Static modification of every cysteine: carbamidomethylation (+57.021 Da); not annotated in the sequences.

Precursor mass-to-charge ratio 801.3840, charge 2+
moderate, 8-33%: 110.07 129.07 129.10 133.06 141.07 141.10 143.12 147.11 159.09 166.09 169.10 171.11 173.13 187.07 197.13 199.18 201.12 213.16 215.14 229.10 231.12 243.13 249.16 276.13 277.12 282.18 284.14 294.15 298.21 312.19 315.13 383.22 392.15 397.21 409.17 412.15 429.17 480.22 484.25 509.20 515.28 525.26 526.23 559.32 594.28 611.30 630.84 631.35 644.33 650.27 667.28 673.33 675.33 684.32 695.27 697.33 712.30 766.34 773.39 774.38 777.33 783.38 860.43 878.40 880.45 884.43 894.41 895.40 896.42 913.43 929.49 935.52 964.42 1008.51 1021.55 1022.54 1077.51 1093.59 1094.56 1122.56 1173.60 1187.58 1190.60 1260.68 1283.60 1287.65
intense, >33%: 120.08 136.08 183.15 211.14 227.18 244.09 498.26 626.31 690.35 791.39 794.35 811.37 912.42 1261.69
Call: AENNPWVTPIADQF - firm
Elemental formula: C73H104N18O23; Theoretical neutral mass: 1600.7522 Da; Matched intensity: 45%; Bond coverage: 10 of 13; Observed mass: 1600.753 Da; Specificity: one end was not made by the enzyme
Peak identities:
* 120.08 = imm(F)
* 159.09 = imm(W)
* 166.09 = y1
* 276.13 = y2-H2O
* 277.12 = y2-NH3
* 282.18 = int. PIA
* 294.15 = y2
* 312.19 = int. TPI
* 315.13 = b3
* 392.15 = y3-NH3
* 397.21 = int. PIAD
* 409.17 = y3
* 412.15 = b4-NH3
* 429.17 = b4
* 509.20 = b5-NH3
* 525.26 = int. PIADQ
* 526.23 = b5
* 673.33 = y6-NH3
* 690.35 = y6
* 695.27 = b6-NH3
* 712.30 = b6
* 773.39 = y7-H2O
* 774.38 = y7-NH3
* 783.38 = a7
* 791.39 = y7
* 794.35 = b7-NH3
* 811.37 = b7
* 884.43 = a8
* 894.41 = b8-H2O
* 895.40 = b8-NH3
* 912.42 = b8
* 1094.56 = a10
* 1122.56 = b10
* 1173.60 = y10
* 1287.65 = y11

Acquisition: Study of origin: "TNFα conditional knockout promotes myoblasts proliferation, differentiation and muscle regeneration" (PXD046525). Taxon: Mus musculus. The sample: material: primary myoblasts; genotype: floxed control (Tnf flox); time: 2 days differentiation; extract: nuclear protein fraction. Protein digestion was performed with trypsin. The instrument was Orbitrap Exploris 480, and the fragmentation method was HCD.